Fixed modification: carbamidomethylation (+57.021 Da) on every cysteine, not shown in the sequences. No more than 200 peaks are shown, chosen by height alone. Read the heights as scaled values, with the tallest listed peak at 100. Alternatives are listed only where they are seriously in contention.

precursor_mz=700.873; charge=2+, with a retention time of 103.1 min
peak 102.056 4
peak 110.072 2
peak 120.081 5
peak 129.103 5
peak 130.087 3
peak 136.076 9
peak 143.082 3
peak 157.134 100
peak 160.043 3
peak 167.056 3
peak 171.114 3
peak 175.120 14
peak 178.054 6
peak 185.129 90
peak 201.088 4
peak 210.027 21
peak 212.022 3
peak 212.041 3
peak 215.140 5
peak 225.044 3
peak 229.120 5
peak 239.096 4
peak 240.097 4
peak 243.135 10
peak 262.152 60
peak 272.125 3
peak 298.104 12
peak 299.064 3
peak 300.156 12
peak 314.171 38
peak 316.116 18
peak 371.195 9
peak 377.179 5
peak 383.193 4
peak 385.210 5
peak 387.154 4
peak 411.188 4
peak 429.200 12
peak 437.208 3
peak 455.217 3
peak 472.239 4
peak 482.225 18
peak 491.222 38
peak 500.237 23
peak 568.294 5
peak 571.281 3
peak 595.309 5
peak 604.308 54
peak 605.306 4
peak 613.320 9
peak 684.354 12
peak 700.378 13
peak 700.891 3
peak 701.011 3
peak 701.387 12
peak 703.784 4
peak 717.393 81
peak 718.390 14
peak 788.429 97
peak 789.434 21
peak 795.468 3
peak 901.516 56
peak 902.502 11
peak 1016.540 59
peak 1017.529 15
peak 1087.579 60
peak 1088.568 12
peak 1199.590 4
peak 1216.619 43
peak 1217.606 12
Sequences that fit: {"ALEADLALLNDSR": 0.99}
Modifications: none
Molecular formula: C59H101N17O22
Calculated mass: 1399.7307 Da
Share of listed intensity explained: 83%
Bond coverage: 11 of 12
Residues whose order the peaks leave open: A1-L2
Marked peaks: 157.13 a2, 788.43 y7, 185.13 b2, 717.39 y6, 1087.58 y10, 262.15 y2, 1016.54 y9, 901.52 y8, 604.31 y5, 1216.62 y11, 314.17 b3, 491.22 y4, 500.24 b5, 789.43 y7 isotope, 482.23 b5-18, 316.12 int EAD, 718.39 y6 isotope, 175.12 y1, 300.16 int ADL, 684.35 b7, 298.10 int EAD-18, 429.20 int LEAD, 243.14 int LE, 613.32 b6, 371.20 int ADLA, 215.14 int LE-28, 385.21 b4, 595.31 b6-18, 377.18 y3, 229.12 int DL, 472.24 a5, 605.31 y5 isotope, 1199.59 y11-17, 102.06 imm(E), 201.09 int EA

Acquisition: The proteins underwent trypsin digestion. Instrument used: Q Exactive.